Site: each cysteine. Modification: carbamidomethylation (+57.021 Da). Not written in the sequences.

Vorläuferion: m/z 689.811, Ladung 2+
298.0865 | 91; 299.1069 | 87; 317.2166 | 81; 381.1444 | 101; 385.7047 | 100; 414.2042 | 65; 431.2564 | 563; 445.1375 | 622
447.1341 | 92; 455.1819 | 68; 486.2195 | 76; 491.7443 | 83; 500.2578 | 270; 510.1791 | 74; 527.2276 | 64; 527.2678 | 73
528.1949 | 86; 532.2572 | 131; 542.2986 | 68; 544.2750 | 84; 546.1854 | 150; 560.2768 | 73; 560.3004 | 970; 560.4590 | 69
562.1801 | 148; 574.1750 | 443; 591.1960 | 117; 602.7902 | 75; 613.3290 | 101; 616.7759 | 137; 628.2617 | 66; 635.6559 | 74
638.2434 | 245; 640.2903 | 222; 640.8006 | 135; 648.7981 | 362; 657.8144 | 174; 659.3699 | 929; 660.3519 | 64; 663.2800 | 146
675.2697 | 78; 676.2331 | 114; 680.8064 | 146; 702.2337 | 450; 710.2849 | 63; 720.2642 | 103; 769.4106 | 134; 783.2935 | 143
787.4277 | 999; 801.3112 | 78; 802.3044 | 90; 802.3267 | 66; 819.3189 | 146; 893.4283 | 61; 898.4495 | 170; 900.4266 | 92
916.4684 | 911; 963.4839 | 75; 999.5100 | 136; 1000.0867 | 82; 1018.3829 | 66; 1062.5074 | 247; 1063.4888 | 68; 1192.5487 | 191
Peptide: EGEM[+15.9949]EQVENGLK
P(correct): 0.99
Mods: oxidation on M4
Formula: C55H91N15O24S
Calculated monoisotopic mass: 1377.6082 Da
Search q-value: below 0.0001
Protein: Plasma serine protease inhibitor (SERPINA5, Q9N2I2)
Residues: 268-279
Organism: Bos taurus
Order not shown by the fragments: E1-G2, G10-K12
What each peak is: y7 = 787.4277, y5 = 560.3004, y6 = 659.3699, y8 = 916.4684, b4-H2O = 445.1375, y4 = 431.2564, b6-H2O = 702.2337, b5-H2O = 574.1750, y9-CH4SO 2+ = 500.2578, y10 = 1192.5487, prec-CH4SO 2+ = 657.8144, y8-H2O = 898.4495, prec-H2O 2+ = 680.8064, b7 = 819.3189, y11-NH3 2+ = 616.7759, y9-CH4SO = 999.5100, y7-H2O = 769.4106, y9 2+ = 532.2572, y7-NH3 2+ = 385.7047, b5-CH4SO = 528.1949, y3 = 317.2166, b7-H2O = 801.3112, internal EQVE = 486.2195, y5-H2O = 542.2986

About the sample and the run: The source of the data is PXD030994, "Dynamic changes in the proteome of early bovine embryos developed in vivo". The biological material was derived from Bos taurus. The study follows proteome changes across preimplantation development of bovine embryos produced in vivo in superovulated, inseminated donor cows. Pools of embryos at successive stages (8-12 cell, morula, compact morula, blastocyst in these runs) were compared by label-free spectral counting, with pairwise comparisons between consecutive stages. Conditions of this sample: strain: Holstein (donor dams); material: pooled embryos; setting: developed in vivo; time: blastocyst. Protease used: trypsin. MS used: timsTOF Pro.